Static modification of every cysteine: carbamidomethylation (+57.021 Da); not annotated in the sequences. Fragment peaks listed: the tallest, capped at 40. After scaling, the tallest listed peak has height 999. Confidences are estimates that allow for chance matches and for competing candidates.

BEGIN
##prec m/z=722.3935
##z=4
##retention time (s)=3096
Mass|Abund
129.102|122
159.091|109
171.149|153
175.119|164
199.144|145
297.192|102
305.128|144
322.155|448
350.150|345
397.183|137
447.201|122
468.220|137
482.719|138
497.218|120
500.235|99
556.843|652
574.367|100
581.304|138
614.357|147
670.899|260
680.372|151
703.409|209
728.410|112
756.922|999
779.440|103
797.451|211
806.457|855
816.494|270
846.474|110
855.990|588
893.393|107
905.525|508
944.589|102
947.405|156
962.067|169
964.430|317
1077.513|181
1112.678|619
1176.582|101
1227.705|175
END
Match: WYFPGNQAIVVVGDIDPAKIEASIKR 0.99
PTMs: none | Chemical formula: C134H208N34O37 | Calculated monoisotopic mass: 2885.5440 Da | Error: +0.3 ppm | Backbone bonds with an ion: 17 of 25 | Observed mass: 2885.545 Da
Explained peaks: imm. W = 159.09 | int(VV-CO) = 171.15 | y1 = 175.12 | int(VV) = 199.14 | int(PAK) = 297.19 | a2 = 322.16 | b2 = 350.15 | int(PGNQ) = 397.18 | int(PGNQA) = 468.22 | b3 = 497.22 | y10++ = 556.84 | y5 = 574.37 | int(PGNQAI) = 581.30 | y11++ = 614.36 | y12++ = 670.90 | y6 = 703.41 | y13++ = 728.41 | y14++ = 756.92 | y23+++ = 797.45 | y15++ = 806.46 | y7 = 816.49 | y24+++ = 846.47 | y16++ = 855.99 | b7 = 893.39 | y17++ = 905.53 | y8 = 944.59 | b8-NH3 = 947.41 | y18++ = 962.07 | b8 = 964.43 | b9 = 1077.51 | y10 = 1112.68 | b10 = 1176.58 | y11 = 1227.71

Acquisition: The sample material stems from Prevotella intermedia ATCC 25611 = DSM 20706. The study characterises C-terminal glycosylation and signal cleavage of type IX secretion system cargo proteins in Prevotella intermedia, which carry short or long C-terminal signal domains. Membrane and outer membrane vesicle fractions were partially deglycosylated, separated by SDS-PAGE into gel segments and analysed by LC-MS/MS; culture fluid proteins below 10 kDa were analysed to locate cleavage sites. Conditions of this sample: strain: ATCC 25611; medium: brain-heart infusion and tryptic soy broth with hemin, vitamin K and cysteine; time: 24 h growth. Proteolysis: trypsin. Acquired on Orbitrap Fusion Lumos.